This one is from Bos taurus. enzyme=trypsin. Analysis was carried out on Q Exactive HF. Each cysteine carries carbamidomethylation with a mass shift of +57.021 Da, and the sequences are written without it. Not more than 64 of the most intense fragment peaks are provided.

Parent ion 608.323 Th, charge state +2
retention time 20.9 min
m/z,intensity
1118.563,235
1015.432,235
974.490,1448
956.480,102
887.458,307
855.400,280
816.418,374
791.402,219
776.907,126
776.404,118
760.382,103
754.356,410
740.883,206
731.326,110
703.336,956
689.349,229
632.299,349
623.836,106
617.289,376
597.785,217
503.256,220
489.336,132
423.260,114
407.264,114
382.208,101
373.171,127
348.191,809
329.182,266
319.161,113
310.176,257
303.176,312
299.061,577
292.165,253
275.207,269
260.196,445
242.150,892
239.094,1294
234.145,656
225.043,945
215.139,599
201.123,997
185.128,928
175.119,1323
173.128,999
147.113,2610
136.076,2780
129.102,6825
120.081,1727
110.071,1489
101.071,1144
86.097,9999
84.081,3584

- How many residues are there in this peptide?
  11 residues long.

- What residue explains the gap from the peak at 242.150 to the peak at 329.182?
  Peak-to-peak difference 87.032; matches serine (S), residue mass 87.032.

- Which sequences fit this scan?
  LQSAIAEAEQR
Match probability: 0.99
Next best: none close

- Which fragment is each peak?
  {"imm. L/I": 86.097, "imm. Q": 101.071, "y1": 175.119, "b2": 242.150, "y2": 303.176, "b3": 329.182, "b4-H2O": 382.208, "y4": 503.256, "y5": 632.299, "y6": 703.336, "y7": 816.418, "y8": 887.458, "y9-H2O": 956.480, "y9": 974.490}

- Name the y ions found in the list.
  y1, y2, y4, y5, y6, y7, y8 and y9.